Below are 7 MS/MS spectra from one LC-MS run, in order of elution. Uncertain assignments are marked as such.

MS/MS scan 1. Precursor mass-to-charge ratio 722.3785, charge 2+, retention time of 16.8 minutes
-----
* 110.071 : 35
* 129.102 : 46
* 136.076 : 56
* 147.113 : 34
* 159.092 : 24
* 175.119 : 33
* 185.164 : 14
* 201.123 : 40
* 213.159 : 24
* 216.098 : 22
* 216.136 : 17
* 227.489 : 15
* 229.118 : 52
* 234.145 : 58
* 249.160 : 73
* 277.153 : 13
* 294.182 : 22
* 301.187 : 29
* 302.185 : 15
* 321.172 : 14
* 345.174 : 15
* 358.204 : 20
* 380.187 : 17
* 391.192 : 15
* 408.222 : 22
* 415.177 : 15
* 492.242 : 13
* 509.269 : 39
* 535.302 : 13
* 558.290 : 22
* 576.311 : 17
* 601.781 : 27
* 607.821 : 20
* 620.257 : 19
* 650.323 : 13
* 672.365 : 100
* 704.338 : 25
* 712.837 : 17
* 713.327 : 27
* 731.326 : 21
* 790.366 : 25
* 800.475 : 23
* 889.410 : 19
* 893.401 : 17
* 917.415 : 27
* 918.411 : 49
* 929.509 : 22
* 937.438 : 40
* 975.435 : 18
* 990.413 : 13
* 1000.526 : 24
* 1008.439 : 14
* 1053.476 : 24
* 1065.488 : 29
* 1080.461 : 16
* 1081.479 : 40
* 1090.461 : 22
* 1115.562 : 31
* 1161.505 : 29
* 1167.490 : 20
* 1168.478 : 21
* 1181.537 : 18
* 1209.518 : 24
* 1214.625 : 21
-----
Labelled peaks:
- y(1) +R, 175.119
- y(6), 672.365
- y(7) +K, 800.475
- y(8) +E, 929.509
- y(9) +A, 1000.526
- y(10) +D, 1115.562
- y(10)++, 558.290
- y(11) +V, 1214.625
- y(11)++, 607.821
- b(2) +VE, 229.118
- a(2), 201.123
Call: VEVDAEKPGLTER isolated at M+1 [almost certain]
Intensity explained: 23% | Backbone bonds with an ion: 7 of 12 | Taxon: Bos taurus | Order taken from the database: V1-E2, P8-E12

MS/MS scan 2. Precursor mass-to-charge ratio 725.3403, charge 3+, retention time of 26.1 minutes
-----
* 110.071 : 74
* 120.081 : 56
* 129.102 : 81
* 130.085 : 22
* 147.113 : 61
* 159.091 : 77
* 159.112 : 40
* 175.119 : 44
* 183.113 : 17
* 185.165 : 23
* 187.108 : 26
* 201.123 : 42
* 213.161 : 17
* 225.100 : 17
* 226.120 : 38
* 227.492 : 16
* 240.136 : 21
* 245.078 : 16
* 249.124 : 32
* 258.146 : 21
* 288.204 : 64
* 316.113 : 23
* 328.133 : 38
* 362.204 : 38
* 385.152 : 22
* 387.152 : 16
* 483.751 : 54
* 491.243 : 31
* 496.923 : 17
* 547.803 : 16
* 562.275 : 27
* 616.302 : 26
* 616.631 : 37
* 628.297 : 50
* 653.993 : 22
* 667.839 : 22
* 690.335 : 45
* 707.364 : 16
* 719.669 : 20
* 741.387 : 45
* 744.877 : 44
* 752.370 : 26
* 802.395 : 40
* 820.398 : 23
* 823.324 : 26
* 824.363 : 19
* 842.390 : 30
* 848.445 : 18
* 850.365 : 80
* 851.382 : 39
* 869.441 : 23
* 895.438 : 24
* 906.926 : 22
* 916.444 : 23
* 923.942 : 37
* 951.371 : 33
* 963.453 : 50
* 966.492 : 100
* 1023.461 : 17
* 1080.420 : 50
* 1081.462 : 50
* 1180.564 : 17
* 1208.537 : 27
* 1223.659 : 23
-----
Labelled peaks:
- y(1) +K, 147.113
- y(3) +SQ, 362.204
- y(4) +E, 491.243
- y(5) +H, 628.297
- y(6) +L, 741.387
- y(7) +Q, 869.441
- y(8) +P, 966.492
- y(8)++, 483.751
- y(9)++ +K, 547.803
- y(10) +E, 1223.659
- y(12)++ +HQ, 744.877
- y(13)++ +D, 802.395
- y(14)++ +W, 895.438
- y(15)++ +G, 923.942
- y(15)+++, 616.302
- y(16)+++ +L, 653.993
- b(3) +C(+39.99)AL, 328.133
- b(4) +G, 385.152
- b(7) +WDH, 823.324
- b(8) +Q, 951.371
- b(9) +E, 1080.420
- b(10) +K, 1208.537
- b(14)++, 842.390
- b(15)++ +E, 906.926
- y(1)-H2O, 129.102
- y(1)-NH3, 130.085
- y(2)-NH3, 258.146
- y(11)-NH3++, 667.839
- p-NH3+++, 719.669
- internal-PQ, 226.120
- imm(H), 110.071
- imm(W), 159.091
- y(15)+++ isotope, 616.631
Call: C(+39.99)ALGWDHQEKPQLHESQK [more likely than not]

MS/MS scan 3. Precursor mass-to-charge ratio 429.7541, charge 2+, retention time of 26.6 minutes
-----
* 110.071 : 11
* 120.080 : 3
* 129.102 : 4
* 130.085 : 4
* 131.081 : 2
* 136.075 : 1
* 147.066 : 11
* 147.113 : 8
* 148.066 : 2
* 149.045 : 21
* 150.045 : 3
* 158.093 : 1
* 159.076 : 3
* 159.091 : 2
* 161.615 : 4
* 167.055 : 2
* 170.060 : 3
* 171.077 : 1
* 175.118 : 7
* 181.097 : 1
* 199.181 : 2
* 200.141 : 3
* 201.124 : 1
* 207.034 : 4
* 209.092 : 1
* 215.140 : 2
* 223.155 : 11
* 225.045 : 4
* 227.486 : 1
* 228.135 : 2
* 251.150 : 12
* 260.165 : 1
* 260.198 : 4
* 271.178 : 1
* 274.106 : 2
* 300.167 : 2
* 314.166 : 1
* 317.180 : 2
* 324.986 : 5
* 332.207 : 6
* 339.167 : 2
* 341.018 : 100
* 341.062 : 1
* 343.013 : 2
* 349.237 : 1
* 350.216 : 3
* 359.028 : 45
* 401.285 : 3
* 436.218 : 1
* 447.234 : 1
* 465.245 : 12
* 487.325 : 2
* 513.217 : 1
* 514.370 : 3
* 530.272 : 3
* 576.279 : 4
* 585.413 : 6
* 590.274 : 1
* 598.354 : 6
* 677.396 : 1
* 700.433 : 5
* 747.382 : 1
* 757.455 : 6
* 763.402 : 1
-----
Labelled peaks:
- y(1) +R, 175.118
- y(3) +LI, 401.285
- y(4) +L, 514.370
- y(5) +A, 585.413
- y(6) +D, 700.433
- y(7) +G, 757.455
- b(2) +TG, 159.076
- b(3) +D, 274.106
- y(1)-NH3, 158.093
- y(2)-NH3, 271.178
- a(2), 131.081
Call: TGDALLIR [highly likely]
Intensity explained: 10% | Backbone bonds with an ion: 6 of 7 | Taxon: Bos taurus | Cleavage: one end was not made by the enzyme | Order taken from the database: none

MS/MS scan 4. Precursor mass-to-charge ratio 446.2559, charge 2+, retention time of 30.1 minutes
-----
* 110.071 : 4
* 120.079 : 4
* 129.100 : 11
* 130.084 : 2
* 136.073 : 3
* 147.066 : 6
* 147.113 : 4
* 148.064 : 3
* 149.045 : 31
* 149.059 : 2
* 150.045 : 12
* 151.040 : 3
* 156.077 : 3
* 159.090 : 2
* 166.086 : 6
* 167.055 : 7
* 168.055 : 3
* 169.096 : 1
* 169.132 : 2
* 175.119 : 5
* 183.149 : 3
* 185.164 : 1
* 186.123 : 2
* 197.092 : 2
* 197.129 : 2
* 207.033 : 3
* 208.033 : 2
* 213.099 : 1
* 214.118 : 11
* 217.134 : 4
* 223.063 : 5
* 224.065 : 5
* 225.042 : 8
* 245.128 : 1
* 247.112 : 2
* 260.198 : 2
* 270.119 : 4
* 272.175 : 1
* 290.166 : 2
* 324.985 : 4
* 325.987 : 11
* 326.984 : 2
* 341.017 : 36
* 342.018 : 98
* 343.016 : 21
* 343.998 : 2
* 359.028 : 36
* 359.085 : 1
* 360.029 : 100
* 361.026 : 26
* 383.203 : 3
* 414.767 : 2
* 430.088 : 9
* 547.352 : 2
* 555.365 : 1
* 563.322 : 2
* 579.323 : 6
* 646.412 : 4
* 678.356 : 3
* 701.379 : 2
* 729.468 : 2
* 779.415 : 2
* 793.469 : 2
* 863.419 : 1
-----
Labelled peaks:
- y(1) +H, 156.077
- y(2) +G, 213.099
- y(3) +G, 270.119
- y(4) +I, 383.203
- y(6) +PV, 579.323
- y(6)++, 290.166
- b(2) +VN, 214.118
- b(2)-NH3, 197.092
- a(2), 186.123
- imm(H), 110.071
Call: VNVPVIGGH [more likely than not]

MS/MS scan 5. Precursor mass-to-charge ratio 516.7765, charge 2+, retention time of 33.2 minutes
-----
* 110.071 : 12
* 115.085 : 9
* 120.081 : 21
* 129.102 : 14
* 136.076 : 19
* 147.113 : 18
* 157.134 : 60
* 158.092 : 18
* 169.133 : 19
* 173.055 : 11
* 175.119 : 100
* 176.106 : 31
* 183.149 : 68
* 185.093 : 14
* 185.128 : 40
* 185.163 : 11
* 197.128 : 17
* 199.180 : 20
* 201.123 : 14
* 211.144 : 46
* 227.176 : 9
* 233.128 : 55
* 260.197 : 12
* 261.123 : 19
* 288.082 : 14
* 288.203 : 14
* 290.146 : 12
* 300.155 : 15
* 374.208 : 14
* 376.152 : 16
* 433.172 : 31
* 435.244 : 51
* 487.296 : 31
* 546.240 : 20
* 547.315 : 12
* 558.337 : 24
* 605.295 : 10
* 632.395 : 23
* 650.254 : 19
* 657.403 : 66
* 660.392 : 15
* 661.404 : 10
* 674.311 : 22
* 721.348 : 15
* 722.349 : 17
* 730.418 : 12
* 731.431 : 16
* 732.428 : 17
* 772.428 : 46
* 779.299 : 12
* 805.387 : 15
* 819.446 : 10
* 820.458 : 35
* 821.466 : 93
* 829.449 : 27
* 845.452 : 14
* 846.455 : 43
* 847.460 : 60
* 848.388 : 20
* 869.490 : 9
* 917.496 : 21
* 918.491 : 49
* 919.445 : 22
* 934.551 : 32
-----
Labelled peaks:
- y(1) +R, 175.119
- y(5), 558.337
- y(6) +V, 657.403
- y(7) +Y, 820.458
- b(3) +(+26.02)-DAY, 376.152
- b(6) +VQA, 674.311
- y(1)-NH3, 158.092
- a(2), 185.093
- imm(Y), 136.076
Call: (+26.02)-DAYVQALAR [more likely than not]

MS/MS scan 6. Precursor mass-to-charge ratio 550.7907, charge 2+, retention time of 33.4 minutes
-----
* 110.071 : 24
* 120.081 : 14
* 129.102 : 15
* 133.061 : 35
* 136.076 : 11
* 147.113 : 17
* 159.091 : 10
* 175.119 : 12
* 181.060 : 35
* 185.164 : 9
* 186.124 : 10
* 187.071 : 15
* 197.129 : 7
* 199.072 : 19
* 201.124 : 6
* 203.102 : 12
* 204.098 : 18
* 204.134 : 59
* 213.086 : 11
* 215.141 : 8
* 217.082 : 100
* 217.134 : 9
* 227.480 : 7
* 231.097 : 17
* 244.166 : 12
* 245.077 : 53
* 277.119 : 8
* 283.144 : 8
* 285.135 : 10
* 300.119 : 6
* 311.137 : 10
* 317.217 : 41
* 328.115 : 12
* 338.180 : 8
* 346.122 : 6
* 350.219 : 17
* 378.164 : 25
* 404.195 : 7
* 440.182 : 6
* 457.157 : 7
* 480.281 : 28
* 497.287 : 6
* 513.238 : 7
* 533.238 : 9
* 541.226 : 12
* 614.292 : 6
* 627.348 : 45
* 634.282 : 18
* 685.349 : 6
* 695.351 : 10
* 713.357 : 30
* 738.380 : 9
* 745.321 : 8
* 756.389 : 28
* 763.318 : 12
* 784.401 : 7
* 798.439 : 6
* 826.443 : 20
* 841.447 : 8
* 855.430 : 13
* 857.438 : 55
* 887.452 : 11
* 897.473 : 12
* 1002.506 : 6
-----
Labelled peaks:
- y(1) +N, 133.061
- y(2) +A, 204.098
- b(3) +VLH, 350.219
- b(4) +F, 497.287
- b(6) +SE, 713.357
- b(7) +I, 826.443
- b(8) +A, 897.473
- y(2)-NH3, 187.071
- b(6)-H2O, 695.351
- a(2), 185.164
- imm(H), 110.071
- imm(F), 120.081
Call: VLHFSEIAAN [almost certain]
Intensity explained: 19% | Backbone bonds with an ion: 6 of 9 | Cleavage: one end was not made by the enzyme | Order taken from the database: V1-H3, S5-E6

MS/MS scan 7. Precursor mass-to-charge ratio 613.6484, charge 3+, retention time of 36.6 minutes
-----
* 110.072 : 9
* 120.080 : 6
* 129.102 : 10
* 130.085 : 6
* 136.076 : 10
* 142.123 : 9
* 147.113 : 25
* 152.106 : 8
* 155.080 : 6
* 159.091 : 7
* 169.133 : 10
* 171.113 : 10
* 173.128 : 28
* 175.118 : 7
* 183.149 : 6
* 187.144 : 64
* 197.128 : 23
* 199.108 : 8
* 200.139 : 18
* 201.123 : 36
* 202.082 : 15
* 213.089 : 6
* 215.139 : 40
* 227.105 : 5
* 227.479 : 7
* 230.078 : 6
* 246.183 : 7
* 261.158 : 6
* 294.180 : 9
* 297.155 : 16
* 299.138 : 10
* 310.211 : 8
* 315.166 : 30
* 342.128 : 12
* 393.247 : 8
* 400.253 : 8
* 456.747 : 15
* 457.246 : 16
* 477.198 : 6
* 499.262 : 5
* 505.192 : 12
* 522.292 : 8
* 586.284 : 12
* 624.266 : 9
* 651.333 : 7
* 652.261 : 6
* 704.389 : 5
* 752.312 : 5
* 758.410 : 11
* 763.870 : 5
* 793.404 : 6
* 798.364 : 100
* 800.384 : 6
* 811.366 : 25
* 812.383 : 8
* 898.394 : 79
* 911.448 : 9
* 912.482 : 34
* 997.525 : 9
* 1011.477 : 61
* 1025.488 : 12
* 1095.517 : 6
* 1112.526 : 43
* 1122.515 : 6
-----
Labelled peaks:
- y(1) +K, 147.113
- y(2) +N, 261.158
- y(13)++, 763.870
- b(2) +TP, 199.108
- y(1)-H2O, 129.102
- y(1)-NH3, 130.085
- b(3)-H2O, 294.180
- a(2), 171.113
- imm(H), 110.072
- imm(F), 120.080
Call: TPISEHAVFHVDLMNK isolated at M+1 [less likely]

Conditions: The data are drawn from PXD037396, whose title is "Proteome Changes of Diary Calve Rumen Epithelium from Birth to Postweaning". The sample was obtained from Bos taurus. Experimental condition: strain: Holstein; material: rumen epithelium. The protease here was trypsin. Acquisition details: instrument Q Exactive HF, fragmentation HCD.